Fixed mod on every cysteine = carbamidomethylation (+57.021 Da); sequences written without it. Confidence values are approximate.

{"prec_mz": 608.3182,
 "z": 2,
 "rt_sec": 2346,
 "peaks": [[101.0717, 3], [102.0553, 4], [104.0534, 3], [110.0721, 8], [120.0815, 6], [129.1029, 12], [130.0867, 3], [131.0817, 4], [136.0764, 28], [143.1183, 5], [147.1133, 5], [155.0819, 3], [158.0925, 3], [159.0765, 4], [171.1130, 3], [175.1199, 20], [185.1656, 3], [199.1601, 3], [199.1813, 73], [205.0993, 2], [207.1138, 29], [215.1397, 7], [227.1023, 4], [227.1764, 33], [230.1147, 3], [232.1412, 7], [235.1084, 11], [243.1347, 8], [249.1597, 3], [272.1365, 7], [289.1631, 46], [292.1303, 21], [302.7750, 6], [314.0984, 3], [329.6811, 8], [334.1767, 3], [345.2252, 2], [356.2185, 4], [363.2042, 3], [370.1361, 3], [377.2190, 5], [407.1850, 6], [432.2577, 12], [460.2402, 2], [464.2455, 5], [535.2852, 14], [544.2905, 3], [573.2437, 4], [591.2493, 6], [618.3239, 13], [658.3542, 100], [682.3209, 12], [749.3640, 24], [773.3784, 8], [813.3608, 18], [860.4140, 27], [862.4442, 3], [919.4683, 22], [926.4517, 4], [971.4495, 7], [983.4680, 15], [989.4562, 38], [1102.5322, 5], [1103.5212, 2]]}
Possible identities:
* LLESDPESIGR, high
PTMs: none; Monoisotopic mass: 1214.6143 Da; Cleavages seen: 9 of 10; Observed mass: 1214.622 Da
Assignments: 102.0553 immonium E; 143.1183 internal IG-CO; 158.0925 y1-NH3; 171.1130 internal IG; 175.1199 y1; 199.1813 a2; 215.1397 internal LE-CO; 227.1023 internal PE; 227.1764 b2; 232.1412 y2; 243.1347 internal LE; 329.6811 y6++; 345.2252 y3; 356.2185 b3; 432.2577 y4; 658.3542 y6; 773.3784 y7; 860.4140 y8; 971.4495 y9-H2O; 989.4562 y9; 1102.5322 y10
Probable co-eluting peptide: AYGLMM[+15.9949]ATTSR, 2+, precursor 609.29. Ions: 235.1084 b2; 292.1303 b3; 464.2455 y4; 535.2852 y5; 682.3209 y6; 813.3608 y7; 926.4517 y8; 983.4680 y9

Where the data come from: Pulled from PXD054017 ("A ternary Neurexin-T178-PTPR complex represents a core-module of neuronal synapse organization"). Organisms in this study: Mus musculus and Rattus norvegicus. The protease used was trypsin. Which fragmentation method? HCD.